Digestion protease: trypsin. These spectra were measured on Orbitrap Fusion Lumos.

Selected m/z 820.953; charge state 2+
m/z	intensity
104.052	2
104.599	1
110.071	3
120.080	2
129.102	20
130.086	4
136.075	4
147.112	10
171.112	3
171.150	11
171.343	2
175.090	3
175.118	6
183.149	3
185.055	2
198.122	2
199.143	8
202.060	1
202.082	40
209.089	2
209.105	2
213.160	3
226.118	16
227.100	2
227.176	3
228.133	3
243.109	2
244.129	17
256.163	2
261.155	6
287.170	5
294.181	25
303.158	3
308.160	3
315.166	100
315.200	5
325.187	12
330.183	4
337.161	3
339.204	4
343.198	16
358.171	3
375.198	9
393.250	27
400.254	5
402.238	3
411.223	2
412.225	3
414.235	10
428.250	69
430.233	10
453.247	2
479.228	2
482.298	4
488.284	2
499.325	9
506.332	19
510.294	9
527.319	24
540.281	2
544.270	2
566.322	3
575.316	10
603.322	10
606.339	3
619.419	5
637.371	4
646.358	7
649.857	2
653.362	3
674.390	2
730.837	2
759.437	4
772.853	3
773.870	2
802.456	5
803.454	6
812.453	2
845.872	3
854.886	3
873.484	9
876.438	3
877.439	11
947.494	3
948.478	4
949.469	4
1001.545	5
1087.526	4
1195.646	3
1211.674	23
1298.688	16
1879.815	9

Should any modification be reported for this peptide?
No, none to report.

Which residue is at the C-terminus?
K = lysine.

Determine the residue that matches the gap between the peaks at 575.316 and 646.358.
A gap of 71.042 fits alanine (A), residue mass 71.037.

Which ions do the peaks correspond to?
y1 147.112, y2 261.155, y3 375.198, y4 488.284, y5 575.316, y6 646.358, y7 759.437, y8 873.484, y9 1001.545, y11 1211.674, y11++ 606.339, y12 1298.688, y12++ 649.857, b2 244.129, b3 343.198, b4 430.233, y1-H2O 129.102, y1-NH3 130.086, y3-NH3 358.171, b2-H2O 226.118, b2-NH3 227.100, b3-H2O 325.187, b4-H2O 412.225, a3 315.200, a4 402.238, prec-NH3++ 812.453, int SIN 315.166, int PLQ 339.204, int PLQN 453.247, int PLQNLA 637.371

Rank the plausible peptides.
DKVSPLQNLASINNK - 0.99

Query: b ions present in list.
b2, b3 and b4.

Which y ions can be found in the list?
y1, y2, y3, y4, y5, y6, y7, y8, y9, y11 and y12.

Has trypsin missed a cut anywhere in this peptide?
The number of missed sites is 1: after K2.